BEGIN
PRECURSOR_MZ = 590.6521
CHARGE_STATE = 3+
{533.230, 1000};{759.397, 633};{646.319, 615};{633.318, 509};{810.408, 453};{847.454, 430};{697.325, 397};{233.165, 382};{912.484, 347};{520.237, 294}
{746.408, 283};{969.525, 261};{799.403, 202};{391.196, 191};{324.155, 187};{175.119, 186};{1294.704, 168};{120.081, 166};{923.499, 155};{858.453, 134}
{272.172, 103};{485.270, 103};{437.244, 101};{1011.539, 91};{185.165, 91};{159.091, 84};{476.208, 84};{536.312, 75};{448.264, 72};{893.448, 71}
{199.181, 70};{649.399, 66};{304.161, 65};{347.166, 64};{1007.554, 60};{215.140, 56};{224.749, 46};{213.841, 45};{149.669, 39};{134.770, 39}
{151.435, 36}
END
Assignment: FISGAPPELVLLGEGDR, confident, 99%
Residues the ladder does not order: F1-A5, P6-E8, G15-D16
Identified fragments:
533.23	y5
759.40	y7
646.32	y6
233.17	a2
912.48	b9
746.41	y15-H2O(2+)
799.40	b8
324.16	int PPE
175.12	y1
1294.70	y12
120.08	imm(F)
858.45	y8
1011.54	b10
476.21	y4
347.17	y3
Likely co-fragmented peptide: GPVRDGDILTLLESER, 3+, precursor 590.65. Ions: y2 304.16, y4 520.24, y5 633.32, b7 697.33, b8 810.41, y7 847.45

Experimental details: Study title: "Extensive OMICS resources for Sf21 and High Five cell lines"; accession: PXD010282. The study covers Spodoptera frugiperda and Trichoplusia ni. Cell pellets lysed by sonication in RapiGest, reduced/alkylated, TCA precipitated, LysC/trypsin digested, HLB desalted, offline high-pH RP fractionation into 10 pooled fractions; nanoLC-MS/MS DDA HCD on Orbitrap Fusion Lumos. Conditions of this sample: strain: High Five; material: cells; extract: tryptic peptides, high pH reversed-phase prefractionated; method: MaxQuant Andromeda peak list, HCD FTMS. The protease here was trypsin. Where isotope peaks gave a fragment's charge, it was converted to its singly charged m/z.